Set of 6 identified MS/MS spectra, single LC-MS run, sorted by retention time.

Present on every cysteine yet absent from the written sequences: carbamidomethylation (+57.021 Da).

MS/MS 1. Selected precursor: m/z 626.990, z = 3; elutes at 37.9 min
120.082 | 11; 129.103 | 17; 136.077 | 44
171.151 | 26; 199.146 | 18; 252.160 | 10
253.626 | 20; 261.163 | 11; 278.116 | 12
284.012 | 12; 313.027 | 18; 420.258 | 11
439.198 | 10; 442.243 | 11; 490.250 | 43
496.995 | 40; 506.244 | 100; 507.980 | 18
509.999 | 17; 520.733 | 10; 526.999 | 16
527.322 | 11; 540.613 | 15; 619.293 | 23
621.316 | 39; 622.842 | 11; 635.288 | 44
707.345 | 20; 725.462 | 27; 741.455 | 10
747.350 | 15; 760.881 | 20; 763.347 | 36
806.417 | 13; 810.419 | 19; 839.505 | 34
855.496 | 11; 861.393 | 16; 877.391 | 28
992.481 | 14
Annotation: 506.244 = y4, 253.626 = y4^2, 635.288 = y5, 763.347 = y6, 877.391 = y7, 439.198 = y7^2, 520.733 = y8^2, 199.146 = b2, 725.462 = b7, 839.505 = b8, 420.258 = b8^2, 622.842 = b11^2, 442.243 = y4-CH4SO, 171.151 = a2, 621.316 = prec-NH3^3, 278.116 = NY internal, 136.077 = imm. Y
Candidate sequences:
1) VVKADIVNYNQEPM(+15.99)SR | highly likely, 90%
Protein: Ras-related protein Rab-28 (RAB28, P51157); Residues: 193-208; Species: Homo sapiens

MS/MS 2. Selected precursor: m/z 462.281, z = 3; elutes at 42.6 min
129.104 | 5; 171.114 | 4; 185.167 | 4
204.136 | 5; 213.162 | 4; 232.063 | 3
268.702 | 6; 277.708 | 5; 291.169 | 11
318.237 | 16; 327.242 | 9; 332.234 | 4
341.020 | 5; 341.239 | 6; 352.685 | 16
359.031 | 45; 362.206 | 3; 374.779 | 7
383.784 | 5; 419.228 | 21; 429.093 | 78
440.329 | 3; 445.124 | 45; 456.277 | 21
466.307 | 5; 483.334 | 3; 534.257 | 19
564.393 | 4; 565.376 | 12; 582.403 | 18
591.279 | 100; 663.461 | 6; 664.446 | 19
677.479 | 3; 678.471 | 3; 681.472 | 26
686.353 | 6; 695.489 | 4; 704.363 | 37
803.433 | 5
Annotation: 204.136 = y2, 291.169 = y3, 362.206 = y4, 419.228 = y5, 534.257 = y6, 591.279 = y7, 704.363 = y8, 352.685 = y8^2, 803.433 = y9, 483.334 = b4, 582.403 = b5, 681.472 = b6, 341.239 = b6^2, 129.104 = y1-H2O, 686.353 = y8-H2O, 466.307 = b4-NH3, 564.393 = b5-H2O, 565.376 = b5-NH3, 663.461 = b6-H2O, 664.446 = b6-NH3, 332.234 = b6-H2O^2, 456.277 = prec-H2O^3, 171.114 = LG internal, 185.167 = IV-CO internal, 213.162 = IV internal, 440.329 = KIVV internal
Candidate sequences:
1) QLKIVVLGDGASGK | almost certain, 99%
Protein: Ras-related protein Rab-28 (RAB28, P51157); Residues: 12-25; Species: Homo sapiens

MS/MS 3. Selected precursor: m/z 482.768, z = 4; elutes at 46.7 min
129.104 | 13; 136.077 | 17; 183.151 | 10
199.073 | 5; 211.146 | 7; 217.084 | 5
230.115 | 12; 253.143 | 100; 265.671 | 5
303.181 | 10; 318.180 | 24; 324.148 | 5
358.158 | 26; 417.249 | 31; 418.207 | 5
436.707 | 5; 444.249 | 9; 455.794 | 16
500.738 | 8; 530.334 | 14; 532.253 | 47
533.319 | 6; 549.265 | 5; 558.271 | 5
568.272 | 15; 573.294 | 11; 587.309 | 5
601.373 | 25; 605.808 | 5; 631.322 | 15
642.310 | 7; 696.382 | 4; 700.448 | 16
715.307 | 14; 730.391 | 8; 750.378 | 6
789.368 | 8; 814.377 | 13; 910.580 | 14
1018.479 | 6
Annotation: 318.180 = y3, 417.249 = y4, 530.334 = y5, 265.671 = y5^2, 601.373 = y6, 700.448 = y7, 910.580 = y9, 455.794 = y9^2, 444.249 = b4, 573.294 = b5, 789.368 = b7, 1018.479 = b9, 558.271 = b10^2, 129.104 = y1-H2O, 211.146 = b2-NH3, 642.310 = b6-H2O, 436.707 = b8-H2O^2, 500.738 = b9-H2O^2, 549.265 = b10-H2O^2, 605.808 = b11-H2O^2
Candidate sequences:
1) KVSEESETQPLVALVGNK | almost certain, 99%
Protein: Ras-related protein Rab-28 (RAB28, P51157); Residues: 113-130; Species: Homo sapiens

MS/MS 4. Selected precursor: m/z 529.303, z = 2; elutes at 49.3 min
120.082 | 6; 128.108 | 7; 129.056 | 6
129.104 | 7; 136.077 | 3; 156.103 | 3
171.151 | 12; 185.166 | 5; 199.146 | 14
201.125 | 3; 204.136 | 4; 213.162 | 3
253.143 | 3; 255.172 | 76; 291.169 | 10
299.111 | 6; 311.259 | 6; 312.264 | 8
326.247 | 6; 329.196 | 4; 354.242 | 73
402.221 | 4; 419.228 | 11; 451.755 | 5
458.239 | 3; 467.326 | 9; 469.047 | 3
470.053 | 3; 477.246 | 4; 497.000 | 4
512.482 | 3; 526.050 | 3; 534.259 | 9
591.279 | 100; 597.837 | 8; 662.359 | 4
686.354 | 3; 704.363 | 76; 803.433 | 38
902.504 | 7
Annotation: 204.136 = y2, 291.169 = y3, 419.228 = y5, 534.259 = y6, 591.279 = y7, 704.363 = y8, 803.433 = y9, 402.221 = y9^2, 902.504 = y10, 451.755 = y10^2, 156.103 = b1, 255.172 = b2, 354.242 = b3, 467.326 = b4, 129.104 = y1-H2O, 686.354 = y8-H2O, 128.108 = a1, 326.247 = a3, 171.151 = VV-CO internal, 185.166 = VL-CO internal, 199.146 = VV internal, 213.162 = VL internal
Candidate sequences:
1) (+42.01)-IVVLGDGASGK | almost certain, 99%
Protein: Ras-related protein Rab-28 (RAB28, P51157); Residues: 15-25; Species: Homo sapiens

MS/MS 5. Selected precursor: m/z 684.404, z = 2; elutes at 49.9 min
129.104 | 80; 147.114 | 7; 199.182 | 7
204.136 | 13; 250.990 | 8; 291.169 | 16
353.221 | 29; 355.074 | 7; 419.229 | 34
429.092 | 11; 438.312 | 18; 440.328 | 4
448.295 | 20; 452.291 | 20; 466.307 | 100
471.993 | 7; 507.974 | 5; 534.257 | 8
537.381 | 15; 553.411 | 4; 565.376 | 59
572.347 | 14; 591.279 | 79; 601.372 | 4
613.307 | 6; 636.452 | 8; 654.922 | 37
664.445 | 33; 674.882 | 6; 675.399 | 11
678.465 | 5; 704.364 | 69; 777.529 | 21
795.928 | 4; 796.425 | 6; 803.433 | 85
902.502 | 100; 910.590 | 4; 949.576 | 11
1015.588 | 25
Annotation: 147.114 = y1, 204.136 = y2, 291.169 = y3, 419.229 = y5, 534.257 = y6, 591.279 = y7, 704.364 = y8, 803.433 = y9, 902.502 = y10, 1015.588 = y11, 572.347 = y12^2, 353.221 = b3, 466.307 = b4, 565.376 = b5, 664.445 = b6, 777.529 = b7, 949.576 = b9, 129.104 = y1-H2O, 448.295 = b4-H2O, 438.312 = a4, 537.381 = a5, 636.452 = a6, 675.399 = prec-H2O^2, 440.328 = KIVV internal
Candidate sequences:
1) (-17.03)-QLKIVVLGDGASGK | almost certain, 99%
Protein: Ras-related protein Rab-28 (RAB28, P51157); Residues: 12-25; Species: Homo sapiens

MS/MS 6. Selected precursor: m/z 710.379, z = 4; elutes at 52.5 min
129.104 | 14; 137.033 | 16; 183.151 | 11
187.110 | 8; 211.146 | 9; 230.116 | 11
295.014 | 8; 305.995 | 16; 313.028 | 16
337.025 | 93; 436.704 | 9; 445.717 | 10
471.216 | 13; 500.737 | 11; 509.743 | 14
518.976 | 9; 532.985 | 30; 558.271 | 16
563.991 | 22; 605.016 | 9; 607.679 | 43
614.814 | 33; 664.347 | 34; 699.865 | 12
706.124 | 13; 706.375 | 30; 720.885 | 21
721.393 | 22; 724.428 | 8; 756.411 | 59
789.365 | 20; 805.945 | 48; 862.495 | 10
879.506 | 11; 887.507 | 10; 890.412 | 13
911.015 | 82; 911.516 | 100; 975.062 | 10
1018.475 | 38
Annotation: 230.116 = y3^2, 720.885 = y12^2, 862.495 = y15^2, 911.015 = y16^2, 607.679 = y16^3, 975.062 = y17^2, 789.365 = b7, 890.412 = b8, 445.717 = b8^2, 1018.475 = b9, 509.743 = b9^2, 558.271 = b10^2, 614.814 = b11^2, 664.347 = b12^2, 699.865 = b13^2, 756.411 = b14^2, 805.945 = b15^2, 211.146 = b2-NH3, 436.704 = b8-H2O^2, 500.737 = b9-H2O^2, 706.124 = prec-NH3^4, 187.110 = VS internal, 706.375 = prec-NH3^4+i, 911.516 = y16^2+i
Candidate sequences:
1) KVSEESETQPLVALVGNKIDLEHM(+15.99)R | highly likely, 90%
Protein: Ras-related protein Rab-28 (RAB28, P51157); Residues: 113-137; Species: Homo sapiens

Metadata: Organism(s): Homo sapiens. Proteins were proteolysed with trypsin. Acquired with HCD fragmentation.